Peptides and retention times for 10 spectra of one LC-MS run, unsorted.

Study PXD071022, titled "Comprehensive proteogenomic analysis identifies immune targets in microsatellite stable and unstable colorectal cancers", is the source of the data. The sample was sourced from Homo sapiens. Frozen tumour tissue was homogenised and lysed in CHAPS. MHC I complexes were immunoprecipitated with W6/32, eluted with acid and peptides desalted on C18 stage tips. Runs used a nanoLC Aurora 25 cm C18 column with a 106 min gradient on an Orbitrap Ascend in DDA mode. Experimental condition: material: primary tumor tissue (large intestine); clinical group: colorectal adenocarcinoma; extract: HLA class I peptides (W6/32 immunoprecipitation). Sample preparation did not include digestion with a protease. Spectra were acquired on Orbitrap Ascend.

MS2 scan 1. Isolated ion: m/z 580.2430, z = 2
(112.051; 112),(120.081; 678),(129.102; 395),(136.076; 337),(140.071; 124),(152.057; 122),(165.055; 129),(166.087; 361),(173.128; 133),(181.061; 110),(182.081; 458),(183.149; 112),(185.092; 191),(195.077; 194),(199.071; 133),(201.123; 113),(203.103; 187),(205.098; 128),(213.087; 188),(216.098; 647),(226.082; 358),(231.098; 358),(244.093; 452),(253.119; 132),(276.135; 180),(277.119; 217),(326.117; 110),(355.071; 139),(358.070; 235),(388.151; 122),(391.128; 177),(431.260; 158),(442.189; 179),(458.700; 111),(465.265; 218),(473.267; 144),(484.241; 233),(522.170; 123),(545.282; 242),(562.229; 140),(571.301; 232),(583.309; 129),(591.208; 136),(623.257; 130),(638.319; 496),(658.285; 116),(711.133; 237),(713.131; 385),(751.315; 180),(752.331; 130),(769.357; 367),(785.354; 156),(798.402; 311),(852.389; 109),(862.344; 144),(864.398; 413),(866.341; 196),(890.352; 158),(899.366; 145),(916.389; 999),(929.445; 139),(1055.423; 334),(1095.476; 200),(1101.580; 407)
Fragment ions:
166.087: y1
638.319: y5
769.357: y6
916.389: y7
458.700: y7++
244.093: b2
391.128: b3
522.170: b4
866.341: b7
276.135: y2-H2O
277.119: y2-NH3
752.331: y6-NH3
852.389: y7-CH4SO
899.366: y7-NH3
226.082: b2-H2O
216.098: a2
120.081: immonium F
Ranking:
1. NEM(+15.99)MSKEQF [95%]
RT: 38.2 min

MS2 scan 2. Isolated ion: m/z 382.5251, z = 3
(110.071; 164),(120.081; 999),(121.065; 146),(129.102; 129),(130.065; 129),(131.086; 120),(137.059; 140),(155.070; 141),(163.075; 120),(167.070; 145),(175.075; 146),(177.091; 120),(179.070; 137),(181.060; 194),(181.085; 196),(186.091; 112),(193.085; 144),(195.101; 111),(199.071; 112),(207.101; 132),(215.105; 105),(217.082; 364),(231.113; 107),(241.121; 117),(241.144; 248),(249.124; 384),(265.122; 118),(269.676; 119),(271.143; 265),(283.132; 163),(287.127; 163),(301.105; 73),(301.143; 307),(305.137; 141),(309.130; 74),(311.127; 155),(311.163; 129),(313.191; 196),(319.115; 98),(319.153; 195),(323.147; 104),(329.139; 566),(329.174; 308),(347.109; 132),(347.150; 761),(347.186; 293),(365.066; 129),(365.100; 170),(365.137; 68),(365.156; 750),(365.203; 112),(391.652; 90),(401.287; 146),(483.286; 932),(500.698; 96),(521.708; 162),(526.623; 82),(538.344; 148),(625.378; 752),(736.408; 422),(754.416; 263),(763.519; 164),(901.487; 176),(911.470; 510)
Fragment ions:
401.287: y3
538.344: y4
269.676: y4++
625.378: y5
313.191: y5++
754.416: y6
901.487: y7
736.408: y6-H2O
217.082: a2
110.071: immonium H
120.081: immonium F
Ranking:
1. DEFESHRIL [99%]
RT: 59.4 min

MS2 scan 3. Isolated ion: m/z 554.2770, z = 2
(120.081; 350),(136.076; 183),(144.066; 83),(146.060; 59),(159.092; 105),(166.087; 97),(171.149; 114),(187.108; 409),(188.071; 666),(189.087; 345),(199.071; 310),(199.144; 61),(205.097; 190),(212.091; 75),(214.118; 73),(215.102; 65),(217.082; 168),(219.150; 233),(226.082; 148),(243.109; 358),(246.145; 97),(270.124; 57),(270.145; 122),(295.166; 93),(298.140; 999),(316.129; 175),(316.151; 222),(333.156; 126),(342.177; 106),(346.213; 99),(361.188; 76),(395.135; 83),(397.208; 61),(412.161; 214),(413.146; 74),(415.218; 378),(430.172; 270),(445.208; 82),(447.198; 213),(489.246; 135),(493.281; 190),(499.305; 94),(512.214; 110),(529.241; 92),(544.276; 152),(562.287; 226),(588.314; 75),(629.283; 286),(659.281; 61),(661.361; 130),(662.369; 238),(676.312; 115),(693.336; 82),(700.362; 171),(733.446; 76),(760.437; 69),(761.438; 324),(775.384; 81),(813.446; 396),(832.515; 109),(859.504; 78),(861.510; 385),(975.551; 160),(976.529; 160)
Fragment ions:
205.097: y1
333.156: y2
447.198: y3
693.336: y5
217.082: b2
316.151: b3
415.218: b4
562.287: b5
661.361: b6
316.129: y2-NH3
430.172: y3-NH3
529.241: y4-NH3
676.312: y5-NH3
199.071: b2-H2O
298.140: b3-H2O
397.208: b4-H2O
544.276: b5-H2O
189.087: a2
171.149: internal-VV-CO
199.144: internal-VV
214.118: internal-VN
243.109: internal-NQ
342.177: internal-VNQ
346.213: internal-VVF
361.188: internal-FVN
489.246: internal-FVNQ
120.081: immonium F
159.092: immonium W
Ranking:
1. DTVVFVNQW [99%]
RT: 103.4 min

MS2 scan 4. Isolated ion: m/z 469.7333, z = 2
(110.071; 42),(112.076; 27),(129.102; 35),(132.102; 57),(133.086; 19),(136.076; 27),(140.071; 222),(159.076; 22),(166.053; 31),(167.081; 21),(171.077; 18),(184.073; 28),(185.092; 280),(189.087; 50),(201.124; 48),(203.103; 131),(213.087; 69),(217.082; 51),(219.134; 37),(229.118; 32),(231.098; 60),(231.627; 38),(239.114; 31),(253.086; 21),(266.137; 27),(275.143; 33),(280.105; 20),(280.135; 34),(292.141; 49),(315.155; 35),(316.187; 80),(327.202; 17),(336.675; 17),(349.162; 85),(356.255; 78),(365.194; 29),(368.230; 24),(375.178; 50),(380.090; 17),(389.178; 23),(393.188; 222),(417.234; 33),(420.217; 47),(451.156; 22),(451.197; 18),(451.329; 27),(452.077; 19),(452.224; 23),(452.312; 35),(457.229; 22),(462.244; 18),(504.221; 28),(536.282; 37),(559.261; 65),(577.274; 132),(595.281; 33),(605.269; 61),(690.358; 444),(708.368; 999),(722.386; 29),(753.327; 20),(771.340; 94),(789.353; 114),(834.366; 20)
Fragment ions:
132.102: y1
219.134: y2
316.187: y3
417.234: y4
708.368: y7
231.098: b2
201.124: y2-H2O
536.282: y5-H2O
690.358: y7-H2O
213.087: b2-H2O
504.221: b5-H2O
605.269: b6-H2O
789.353: b8-H2O
203.103: a2
167.081: internal-PS-H2O
185.092: internal-PS
239.114: internal-HT
292.141: internal-PGH
393.188: internal-TPGH
577.274: internal-PGHTPS
110.071: immonium H
Ranking:
1. ETPGHTPSL [99%]
RT: 38.8 min

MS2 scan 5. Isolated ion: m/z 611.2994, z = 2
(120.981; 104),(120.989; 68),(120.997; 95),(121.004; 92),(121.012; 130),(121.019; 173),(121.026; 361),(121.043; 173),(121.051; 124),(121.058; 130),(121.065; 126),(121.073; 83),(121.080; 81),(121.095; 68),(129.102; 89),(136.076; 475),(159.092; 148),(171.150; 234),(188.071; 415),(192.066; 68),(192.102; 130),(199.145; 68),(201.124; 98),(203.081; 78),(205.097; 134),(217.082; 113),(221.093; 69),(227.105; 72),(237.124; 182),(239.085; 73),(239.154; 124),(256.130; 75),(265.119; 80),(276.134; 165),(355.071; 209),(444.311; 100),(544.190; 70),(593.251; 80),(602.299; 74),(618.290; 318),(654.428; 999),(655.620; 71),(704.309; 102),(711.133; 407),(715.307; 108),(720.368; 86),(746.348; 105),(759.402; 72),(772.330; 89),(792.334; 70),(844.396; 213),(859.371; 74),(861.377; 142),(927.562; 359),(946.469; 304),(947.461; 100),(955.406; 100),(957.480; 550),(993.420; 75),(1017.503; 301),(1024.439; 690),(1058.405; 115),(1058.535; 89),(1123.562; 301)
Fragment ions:
205.097: y1
276.134: y2
844.396: y7
957.480: y8
1058.535: y9
265.119: b2
720.368: b6
946.469: b8
1017.503: b9
237.124: a2
602.299: parent-H2O++
136.076: immonium Y
159.092: immonium W
Ranking:
1. YTLDRAPEAW [99%]
RT: 75.7 min

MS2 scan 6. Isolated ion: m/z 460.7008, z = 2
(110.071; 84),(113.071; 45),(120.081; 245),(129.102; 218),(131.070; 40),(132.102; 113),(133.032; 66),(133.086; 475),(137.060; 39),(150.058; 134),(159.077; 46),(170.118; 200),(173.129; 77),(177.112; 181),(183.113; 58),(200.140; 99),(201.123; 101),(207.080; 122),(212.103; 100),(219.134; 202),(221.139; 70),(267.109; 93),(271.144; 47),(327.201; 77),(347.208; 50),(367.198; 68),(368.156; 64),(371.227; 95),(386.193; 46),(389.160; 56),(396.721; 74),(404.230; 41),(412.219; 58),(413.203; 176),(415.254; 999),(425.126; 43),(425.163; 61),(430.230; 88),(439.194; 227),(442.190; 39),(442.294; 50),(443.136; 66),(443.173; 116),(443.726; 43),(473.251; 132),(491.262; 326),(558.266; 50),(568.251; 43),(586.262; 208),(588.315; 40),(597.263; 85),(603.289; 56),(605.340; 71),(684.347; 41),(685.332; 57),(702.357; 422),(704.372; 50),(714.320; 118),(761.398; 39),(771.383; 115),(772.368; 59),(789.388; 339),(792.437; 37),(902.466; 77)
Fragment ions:
150.058: y1
207.080: y2
267.109: b2
368.156: b3
439.194: b4
586.262: b5
714.320: b6
568.251: b5-H2O
558.266: a5
110.071: immonium H
120.081: immonium F
Ranking:
1. HETAFQGM [99%]
RT: 46.5 min

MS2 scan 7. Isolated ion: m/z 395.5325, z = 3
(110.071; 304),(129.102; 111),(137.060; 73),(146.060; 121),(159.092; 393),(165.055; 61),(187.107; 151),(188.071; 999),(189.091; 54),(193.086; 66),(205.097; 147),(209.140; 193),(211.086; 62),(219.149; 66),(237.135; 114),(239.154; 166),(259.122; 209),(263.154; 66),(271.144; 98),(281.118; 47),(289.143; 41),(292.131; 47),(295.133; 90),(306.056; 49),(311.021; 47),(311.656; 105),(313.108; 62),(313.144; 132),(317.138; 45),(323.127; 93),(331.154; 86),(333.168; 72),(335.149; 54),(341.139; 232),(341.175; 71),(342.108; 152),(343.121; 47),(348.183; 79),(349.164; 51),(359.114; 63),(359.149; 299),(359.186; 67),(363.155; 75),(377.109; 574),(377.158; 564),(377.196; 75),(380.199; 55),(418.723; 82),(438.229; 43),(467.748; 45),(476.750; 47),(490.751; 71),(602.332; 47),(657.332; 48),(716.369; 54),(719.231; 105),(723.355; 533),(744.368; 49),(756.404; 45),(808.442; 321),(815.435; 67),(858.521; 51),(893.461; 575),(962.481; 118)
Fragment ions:
205.097: y1
292.131: y2
237.135: b2
311.656: b5++
723.355: b6
418.723: b7++
893.461: b8
490.751: b9++
333.168: b3-H2O
438.229: b8-H2O++
962.481: b9-H2O
209.140: a2
110.071: immonium H
159.092: immonium W
Ranking:
1. HVNRDTLGSW [99%]
RT: 54.5 min

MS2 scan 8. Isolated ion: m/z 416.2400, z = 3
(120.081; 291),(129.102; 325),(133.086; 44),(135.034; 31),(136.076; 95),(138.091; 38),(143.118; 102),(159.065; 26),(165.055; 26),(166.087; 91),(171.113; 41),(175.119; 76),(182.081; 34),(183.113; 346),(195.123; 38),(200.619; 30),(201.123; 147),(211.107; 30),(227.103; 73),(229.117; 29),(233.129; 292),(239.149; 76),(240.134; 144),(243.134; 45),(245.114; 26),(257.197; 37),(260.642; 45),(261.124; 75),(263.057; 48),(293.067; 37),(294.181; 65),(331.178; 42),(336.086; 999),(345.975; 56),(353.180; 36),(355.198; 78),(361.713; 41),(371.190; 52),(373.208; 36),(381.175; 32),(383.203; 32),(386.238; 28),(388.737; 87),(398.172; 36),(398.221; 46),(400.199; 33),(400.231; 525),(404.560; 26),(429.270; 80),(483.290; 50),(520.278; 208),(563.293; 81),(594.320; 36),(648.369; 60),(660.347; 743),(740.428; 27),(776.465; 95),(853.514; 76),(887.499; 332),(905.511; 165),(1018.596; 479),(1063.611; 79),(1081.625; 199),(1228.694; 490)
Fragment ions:
166.087: y1
294.181: y2
520.278: y4
260.642: y4++
648.369: y5
776.465: y6
388.737: y6++
905.511: y7
1018.596: y8
229.117: b2
1081.625: b9
887.499: y7-H2O
211.107: b2-H2O
1063.611: b9-H2O
201.123: a2
355.198: internal-KPE
386.238: internal-EKK
483.290: internal-EKKP
120.081: immonium F
Ranking:
1. EVIEKKPEKF [99%]
RT: 30.3 min

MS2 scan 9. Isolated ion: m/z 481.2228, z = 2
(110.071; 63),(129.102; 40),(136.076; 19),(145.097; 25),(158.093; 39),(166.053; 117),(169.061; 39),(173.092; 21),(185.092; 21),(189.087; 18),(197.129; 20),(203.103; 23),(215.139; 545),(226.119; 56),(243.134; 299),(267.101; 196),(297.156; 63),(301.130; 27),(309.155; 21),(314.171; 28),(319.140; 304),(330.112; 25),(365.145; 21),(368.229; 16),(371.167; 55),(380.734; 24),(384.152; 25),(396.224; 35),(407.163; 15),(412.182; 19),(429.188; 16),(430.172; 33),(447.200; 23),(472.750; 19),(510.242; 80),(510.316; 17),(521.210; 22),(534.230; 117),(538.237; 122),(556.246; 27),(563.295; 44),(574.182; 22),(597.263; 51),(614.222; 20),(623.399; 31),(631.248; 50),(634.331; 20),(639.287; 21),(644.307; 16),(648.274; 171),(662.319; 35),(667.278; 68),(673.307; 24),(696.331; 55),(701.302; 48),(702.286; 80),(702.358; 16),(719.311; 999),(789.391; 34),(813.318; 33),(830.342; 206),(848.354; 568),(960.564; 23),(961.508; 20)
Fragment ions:
319.140: y2
447.200: y3
534.230: y4
648.274: y5
719.311: y6
848.354: y7
243.134: b2
314.171: b3
301.130: y2-H2O
429.188: y3-H2O
430.172: y3-NH3
631.248: y5-NH3
701.302: y6-H2O
702.286: y6-NH3
830.342: y7-H2O
215.139: a2
110.071: immonium H
136.076: immonium Y
Ranking:
1. IEANSQHY [99%]
RT: 23.2 min

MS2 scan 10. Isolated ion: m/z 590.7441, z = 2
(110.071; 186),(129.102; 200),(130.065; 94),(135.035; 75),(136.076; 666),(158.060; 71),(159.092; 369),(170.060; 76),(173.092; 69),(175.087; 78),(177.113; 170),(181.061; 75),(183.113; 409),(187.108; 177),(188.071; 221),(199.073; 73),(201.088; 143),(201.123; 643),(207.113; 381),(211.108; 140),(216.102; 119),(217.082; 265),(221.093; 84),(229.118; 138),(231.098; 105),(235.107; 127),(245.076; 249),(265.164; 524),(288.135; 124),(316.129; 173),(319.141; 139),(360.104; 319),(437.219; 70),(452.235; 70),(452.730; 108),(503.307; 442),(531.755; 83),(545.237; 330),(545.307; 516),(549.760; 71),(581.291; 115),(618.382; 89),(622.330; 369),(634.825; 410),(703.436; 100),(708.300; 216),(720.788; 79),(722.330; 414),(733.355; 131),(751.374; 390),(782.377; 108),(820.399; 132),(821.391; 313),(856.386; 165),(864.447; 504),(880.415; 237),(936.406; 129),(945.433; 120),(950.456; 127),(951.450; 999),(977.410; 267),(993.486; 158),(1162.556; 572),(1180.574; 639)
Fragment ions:
319.141: y2
545.237: y4
708.300: y5
821.391: y6
936.406: y7
245.076: b2
360.104: b3
217.082: a2
110.071: immonium H
136.076: immonium Y
Ranking:
1. DEDLYPEHY [99%]
RT: 59.3 min